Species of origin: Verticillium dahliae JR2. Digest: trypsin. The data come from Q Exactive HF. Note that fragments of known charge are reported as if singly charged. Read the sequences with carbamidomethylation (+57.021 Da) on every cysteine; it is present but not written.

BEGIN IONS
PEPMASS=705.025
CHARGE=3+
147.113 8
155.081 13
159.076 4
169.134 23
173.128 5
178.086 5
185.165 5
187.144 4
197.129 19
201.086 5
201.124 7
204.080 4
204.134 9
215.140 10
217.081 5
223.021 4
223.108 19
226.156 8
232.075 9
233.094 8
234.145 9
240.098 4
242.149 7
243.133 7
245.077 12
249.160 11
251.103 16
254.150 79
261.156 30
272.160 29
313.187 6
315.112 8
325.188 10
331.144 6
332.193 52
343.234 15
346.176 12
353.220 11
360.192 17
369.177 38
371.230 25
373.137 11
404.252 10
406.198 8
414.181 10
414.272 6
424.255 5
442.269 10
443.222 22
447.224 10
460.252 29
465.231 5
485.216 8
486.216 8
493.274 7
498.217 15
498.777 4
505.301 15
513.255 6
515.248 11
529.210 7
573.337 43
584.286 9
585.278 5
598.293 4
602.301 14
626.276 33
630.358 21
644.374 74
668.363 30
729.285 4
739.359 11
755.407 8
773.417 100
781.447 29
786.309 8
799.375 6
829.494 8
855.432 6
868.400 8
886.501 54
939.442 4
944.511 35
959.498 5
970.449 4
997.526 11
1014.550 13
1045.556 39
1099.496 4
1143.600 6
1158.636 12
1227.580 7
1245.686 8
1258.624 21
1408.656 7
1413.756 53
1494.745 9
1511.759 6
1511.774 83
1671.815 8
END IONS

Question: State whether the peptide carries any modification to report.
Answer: No.

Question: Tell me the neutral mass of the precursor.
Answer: Taking the proton mass 1.00728 off the m/z and then multiplying by 3 gives 2112.053 Da.

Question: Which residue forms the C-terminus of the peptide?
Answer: K = lysine.

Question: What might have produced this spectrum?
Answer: ASLVACPGVDEQLEALQAGGK (very strong, 99%)

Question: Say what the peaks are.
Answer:
y1 147.113
PG internal 155.081
b2 159.076
SL-28 internal 173.128
EA internal 201.086
SL internal 201.124
AC-28 internal 204.080
y2 204.134
LE-28 internal 215.140
DE-28 internal 217.081
AC internal 232.075
QL internal 242.149
LE internal 243.133
DE internal 245.077
b3-18 254.150
y3 261.156
b3 272.160
ALQ internal 313.187
CPG internal 315.112
VAC internal 331.144
y4 332.193
a4 343.234
b4-18 353.220
PGVD internal 369.177
b4 371.230
DEQ internal 373.137
CPGV internal 414.181
a5 414.272
b5-18 424.255
b5 442.269
y5-17 443.222
y5 460.252
DEQL internal 486.216
PGVDE internal 498.217
y10-18(2+) 498.777
y6 573.337
b6-18 584.286
b6 602.301
PGVDEQ internal 626.276
y7 644.374
y8-18 755.407
y8 773.417
b9 855.432
y9 886.501
y10-17 997.526
y10 1014.550
b11 1099.496
y11 1143.600
b12 1227.580
y12 1258.624
y15-17 1494.745
y15 1511.774
y16 1671.815

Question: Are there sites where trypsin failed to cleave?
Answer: There are none.

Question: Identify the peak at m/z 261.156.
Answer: The signal at m/z 261.156 corresponds to y3, namely the last 3 residues (GGK), charge 1+.